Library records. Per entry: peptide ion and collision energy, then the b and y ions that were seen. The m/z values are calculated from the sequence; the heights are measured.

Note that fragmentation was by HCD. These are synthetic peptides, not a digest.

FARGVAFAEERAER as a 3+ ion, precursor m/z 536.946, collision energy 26
175.119[25] (y1)
219.113[3] (b2)
266.156[18] (b5^2)
330.675[100] (y5^2)
375.214[7] (b3)
410.727[2] (b8^2)
504.249[2] (y8^2)
539.767[3] (y9^2)
589.302[2] (y10^2)
602.341[7] (b6)
617.812[17] (y11^2)
653.339[1] (b12^2)
717.860[26] (b13^2)
749.409[4] (b7)
820.446[3] (b8)
949.489[16] (b9)
1078.528[3] (y9)

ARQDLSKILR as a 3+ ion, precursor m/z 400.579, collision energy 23
175.119[6] (y1)
236.119[6] (b4^2)
265.195[18] (y4^2)
288.203[18] (y2)
308.711[24] (y5^2)
336.177[6] (b6^2)
365.253[88] (y6^2)
456.767[9] (b8^2)
471.231[100] (b4)
529.382[24] (y4)
584.315[29] (b5)
616.414[29] (y5)
671.347[35] (b6)
799.442[6] (b7)

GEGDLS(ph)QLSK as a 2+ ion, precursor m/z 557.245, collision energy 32
147.113[28] (y1)
187.071[100] (b2)
234.145[45] (y2)
244.093[16] (b3)
347.229[19] (y3)
359.120[10] (b4)
378.189[9] (y6^2)
464.213[3] (y8^2)
475.287[11] (y4)
642.286[23] (y5)
755.370[8] (y6)
870.397[5] (y7)
927.418[33] (y8)

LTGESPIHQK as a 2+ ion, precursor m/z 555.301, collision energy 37
147.113[20] (y1)
215.139[44] (b2)
275.171[20] (y2)
311.687[10] (y5^2)
355.203[14] (y6^2)
412.230[100] (y3)
448.235[7] (y8^2)
498.759[9] (y9^2)
525.314[9] (y4)
622.367[76] (y5)
709.399[67] (y6)
838.442[16] (y7)
895.463[95] (y8)
996.511[47] (y9)

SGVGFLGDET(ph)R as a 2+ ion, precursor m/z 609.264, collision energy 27
145.061[5] (b2)
175.119[9] (y1)
244.129[17] (b3)
301.151[19] (b4)
448.219[20] (b5)
459.192[3] (y7^2)
485.176[4] (y3)
487.703[3] (y8^2)
537.237[6] (y9^2)
561.303[13] (b6)
657.224[90] (y5)
770.308[70] (y6)
862.394[5] (b9)
917.376[26] (y7)
974.398[100] (y8)

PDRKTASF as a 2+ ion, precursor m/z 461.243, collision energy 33
166.086[100] (y1)
253.118[79] (y2)
335.188[38] (b6^2)
355.203[24] (y6^2)
378.704[86] (b7^2)
497.283[25] (b4)
598.331[38] (b5)
669.368[67] (b6)
756.400[29] (b7)
824.426[29] (y7)

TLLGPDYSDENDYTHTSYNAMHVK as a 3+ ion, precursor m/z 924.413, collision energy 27
215.139[89] (b2)
246.181[4] (y2)
328.223[14] (b3)
383.240[6] (y3)
385.245[12] (b4)
514.281[3] (y4)
585.318[3] (y5)
594.285[6] (y10^2)
699.361[4] (y6)
726.340[5] (y12^2)
783.854[3] (y13^2)
840.875[6] (y14^2)
862.424[5] (y7)
905.397[10] (y15^2)
949.456[9] (y8)
962.910[16] (y16^2)
1006.426[45] (y17^2)
1050.504[11] (y9)
1087.958[35] (y18^2)
1145.471[15] (y19^2)
1187.563[9] (y10)
1193.998[78] (y20^2)
1195.000[57] (b21^2)
1222.508[100] (y21^2)
1279.050[37] (y22^2)
1288.610[6] (y11)
1451.674[4] (y12)
1809.786[3] (y15)

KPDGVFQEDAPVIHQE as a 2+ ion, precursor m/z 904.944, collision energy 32
226.155[16] (b2)
276.119[21] (y2)
341.182[30] (b3)
398.203[3] (b4)
413.178[100] (y3)
497.272[20] (b5)
508.738[3] (b9^2)
526.262[20] (y4)
544.256[5] (b10^2)
592.783[11] (b11^2)
625.330[3] (y5)
642.317[4] (b12^2)
644.340[11] (b6)
698.859[1] (b13^2)
722.383[21] (y6)
767.388[18] (b14^2)
772.399[8] (b7)
793.420[19] (y7)
831.418[14] (b15^2)
840.897[8] (y15^2)
901.441[8] (b8)
908.447[6] (y8)
1016.468[21] (b9)
1037.490[7] (y9)
1087.505[24] (b10)
1165.548[5] (y10)
1184.558[2] (b11)
1283.627[28] (b12)
1312.617[11] (y11)
1396.711[43] (b13)
1411.685[1] (y12)
1468.707[7] (y13)
1533.770[6] (b14)
1583.734[4] (y14)
1680.786[4] (y15)

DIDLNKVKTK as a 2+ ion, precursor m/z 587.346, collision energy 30
147.113[17] (y1)
229.118[42] (b2)
248.160[21] (y2)
344.145[100] (b3)
359.235[11] (y6^2)
415.777[52] (y7^2)
457.229[14] (b4)
473.290[93] (y8^2)
514.293[3] (b9^2)
529.832[48] (y9^2)
717.462[77] (y6)
830.546[40] (y7)
926.531[12] (b8)
945.573[78] (y8)
1027.578[7] (b9)